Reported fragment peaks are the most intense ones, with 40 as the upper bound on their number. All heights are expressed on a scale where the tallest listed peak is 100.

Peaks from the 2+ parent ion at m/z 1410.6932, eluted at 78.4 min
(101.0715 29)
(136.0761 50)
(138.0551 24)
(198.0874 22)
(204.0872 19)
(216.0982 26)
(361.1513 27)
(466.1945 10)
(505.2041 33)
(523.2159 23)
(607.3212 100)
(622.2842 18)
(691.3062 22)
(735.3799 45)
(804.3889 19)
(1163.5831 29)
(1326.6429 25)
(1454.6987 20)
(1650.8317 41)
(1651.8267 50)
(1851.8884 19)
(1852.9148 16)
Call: [+57.0215]-ASYSGVSLFSNPVQYWEIQPSTFR
Match confidence: 40%
Also possible: something else, probability 60%
Annotated peaks: y5 607.3212 | y6 735.3799 | y9 1163.5831 | y10 1326.6429 | y11 1454.6987 | y13 1650.8317 | b2 216.0982 | b4 466.1945 | b5 523.2159 | b6 622.2842 | b2-18 198.0874 | b3-18 361.1513 | b5-18 505.2041 | b7-18 691.3062 | b8-18 804.3889 | a1 101.0715 | imm. Y 136.0761 | y13+i 1651.8267

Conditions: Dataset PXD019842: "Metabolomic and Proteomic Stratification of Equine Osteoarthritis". Sampled organism(s): Equus caballus. Sample conditions: material: synovial fluid; extract: ProteoMiner depleted. The peptides come from proteins digested with trypsin. These spectra were measured on Q Exactive.